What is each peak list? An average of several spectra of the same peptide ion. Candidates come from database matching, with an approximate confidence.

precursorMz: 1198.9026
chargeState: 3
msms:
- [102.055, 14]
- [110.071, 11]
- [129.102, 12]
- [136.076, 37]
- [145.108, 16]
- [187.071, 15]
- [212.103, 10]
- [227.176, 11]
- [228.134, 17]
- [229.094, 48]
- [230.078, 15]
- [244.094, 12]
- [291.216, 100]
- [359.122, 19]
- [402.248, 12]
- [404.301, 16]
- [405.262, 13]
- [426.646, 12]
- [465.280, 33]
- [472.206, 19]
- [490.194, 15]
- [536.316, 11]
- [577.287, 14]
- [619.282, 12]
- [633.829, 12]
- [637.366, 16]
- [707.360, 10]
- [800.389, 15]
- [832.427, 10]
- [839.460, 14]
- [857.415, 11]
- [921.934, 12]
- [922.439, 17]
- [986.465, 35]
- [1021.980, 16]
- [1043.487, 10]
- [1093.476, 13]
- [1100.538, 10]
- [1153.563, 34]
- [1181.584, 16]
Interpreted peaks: [(291.216, "y1"), (229.094, "internal NN"), (136.076, "Imm-Y"), (986.465, "b14++"), (1153.563, "b7"), (465.280, "y3"), (228.134, "internal LN"), (922.439, "b13++ isotope"), (145.108, "tag ion"), (637.366, "y5"), (1021.980, "b15++"), (1181.584, "y10"), (800.389, "b11++"), (187.071, "internal GE"), (490.194, "b3"), (102.055, "Imm-E"), (839.460, "y7"), (577.287, "b7++"), (244.094, "internal EN"), (633.829, "b8++"), (921.934, "b13++"), (857.415, "b12++"), (536.316, "y4"), (707.360, "b9++")]
Best hit: (+144.10)-DDDVK(+144.10)YELFGENEEAEELNNNTTTASSK(+144.10) (99%)
Mods: an iTRAQ 4-plex tag on the N-terminus, an iTRAQ 4-plex tag on K5 and an iTRAQ 4-plex tag on K28; Elemental formula: C143[13C]9H236N37[15N]3O60; Backbone bonds with an ion: 15 of 27

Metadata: The sample under study is from Plasmodium falciparum. Fragmentation was carried out by HCD.